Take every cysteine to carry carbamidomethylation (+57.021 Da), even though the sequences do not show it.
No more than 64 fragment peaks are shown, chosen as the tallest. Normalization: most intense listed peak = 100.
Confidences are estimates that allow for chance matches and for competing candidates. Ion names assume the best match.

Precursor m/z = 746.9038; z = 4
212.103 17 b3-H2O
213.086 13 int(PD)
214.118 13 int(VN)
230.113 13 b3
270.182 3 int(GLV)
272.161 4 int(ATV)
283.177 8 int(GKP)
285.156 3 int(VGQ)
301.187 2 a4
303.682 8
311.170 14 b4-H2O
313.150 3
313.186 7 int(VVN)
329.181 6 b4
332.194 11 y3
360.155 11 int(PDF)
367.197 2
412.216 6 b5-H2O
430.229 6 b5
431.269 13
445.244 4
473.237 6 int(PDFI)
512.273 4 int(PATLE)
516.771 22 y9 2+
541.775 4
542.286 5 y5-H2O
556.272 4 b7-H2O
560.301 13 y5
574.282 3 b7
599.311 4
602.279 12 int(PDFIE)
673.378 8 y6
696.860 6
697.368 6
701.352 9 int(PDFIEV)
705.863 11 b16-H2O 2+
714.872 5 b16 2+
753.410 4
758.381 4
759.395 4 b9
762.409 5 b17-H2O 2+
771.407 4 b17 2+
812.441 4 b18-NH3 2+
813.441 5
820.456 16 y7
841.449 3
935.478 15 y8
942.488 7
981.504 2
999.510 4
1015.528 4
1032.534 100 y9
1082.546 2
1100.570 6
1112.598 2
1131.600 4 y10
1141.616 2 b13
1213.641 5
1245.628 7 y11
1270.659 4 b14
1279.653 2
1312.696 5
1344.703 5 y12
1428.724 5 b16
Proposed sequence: GATVTGSGKPATLETGLVVNVPDFIEVGQK (99%)
Monoisotopic mass: 2983.5866 Da
Bond coverage: 18 of 29
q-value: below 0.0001
Protein match: Elongation factor P (efp, Q8DSE7)
Protein positions: 143-172
Organism: Streptococcus mutans
Measured neutral mass: 2983.586 Da

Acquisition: Sample source (organism): Streptococcus mutans serotype C. Cleaved with trypsin. Measured on Q Exactive HF.